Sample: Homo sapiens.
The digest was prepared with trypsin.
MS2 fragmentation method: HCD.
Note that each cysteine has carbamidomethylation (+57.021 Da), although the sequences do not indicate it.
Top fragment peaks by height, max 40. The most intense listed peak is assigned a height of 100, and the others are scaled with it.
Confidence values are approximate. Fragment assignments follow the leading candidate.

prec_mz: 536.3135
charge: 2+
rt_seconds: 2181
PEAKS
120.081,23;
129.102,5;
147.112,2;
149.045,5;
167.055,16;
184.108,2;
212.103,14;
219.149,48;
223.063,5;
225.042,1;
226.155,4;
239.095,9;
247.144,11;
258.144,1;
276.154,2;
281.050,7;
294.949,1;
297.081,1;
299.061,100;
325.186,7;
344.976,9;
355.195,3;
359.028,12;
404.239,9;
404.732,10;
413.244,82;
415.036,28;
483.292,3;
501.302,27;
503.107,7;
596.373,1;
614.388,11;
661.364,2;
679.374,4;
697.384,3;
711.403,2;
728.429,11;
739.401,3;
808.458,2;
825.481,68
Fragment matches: 147.11 -> y1 | 276.15 -> y2 | 501.30 -> y4 | 614.39 -> y5 | 728.43 -> y6 | 825.48 -> y7 | 413.24 -> y7^2 | 247.14 -> b2 | 129.10 -> y1-H2O | 258.14 -> y2-H2O | 483.29 -> y4-H2O | 596.37 -> y5-H2O | 711.40 -> y6-NH3 | 808.46 -> y7-NH3 | 404.24 -> y7-H2O^2 | 404.73 -> y7-NH3^2 | 219.15 -> a2 | 184.11 -> int PN-CO | 212.10 -> int PN | 226.16 -> int PK | 325.19 -> int PNL | 355.20 -> int PKE | 679.37 -> int PNLPKE | 120.08 -> imm. F
Best candidate: FVPNLPKEK (near certain, 99%)
PTMs: none
Elemental formula: C51H82N12O13
Precursor error: +0.0 ppm
Protein match: Dipeptidyl peptidase 3 (DPP3, Q9NY33)
Position in protein: 114-122
Taxon: Homo sapiens
Precursor neutral mass: 1070.612 Da
Residues whose order the peaks leave open: F1-V2, P6-K7